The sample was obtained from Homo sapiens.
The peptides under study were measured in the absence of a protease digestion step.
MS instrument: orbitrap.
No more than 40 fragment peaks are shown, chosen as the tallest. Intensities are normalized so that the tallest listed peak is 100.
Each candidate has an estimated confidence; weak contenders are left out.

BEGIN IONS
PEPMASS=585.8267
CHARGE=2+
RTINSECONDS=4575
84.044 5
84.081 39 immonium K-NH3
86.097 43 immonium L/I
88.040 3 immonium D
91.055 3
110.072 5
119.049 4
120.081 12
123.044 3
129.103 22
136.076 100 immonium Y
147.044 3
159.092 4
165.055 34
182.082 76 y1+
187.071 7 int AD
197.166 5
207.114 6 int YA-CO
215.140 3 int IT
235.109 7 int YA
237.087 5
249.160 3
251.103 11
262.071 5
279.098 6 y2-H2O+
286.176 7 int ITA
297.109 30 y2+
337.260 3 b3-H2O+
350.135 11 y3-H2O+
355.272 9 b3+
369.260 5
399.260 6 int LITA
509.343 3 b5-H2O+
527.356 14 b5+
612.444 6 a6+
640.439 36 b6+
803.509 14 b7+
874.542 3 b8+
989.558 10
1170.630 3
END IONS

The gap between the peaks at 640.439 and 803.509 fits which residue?
The step is 163.070; tyrosine (Y) has residue mass 163.063 and matches it.

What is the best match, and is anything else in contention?
KLITAIYADY (confidence 99%)

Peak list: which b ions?
b3, b5, b6, b7 and b8.

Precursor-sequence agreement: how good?
The computed m/z is 585.8239; the error is therefore +4.8 ppm.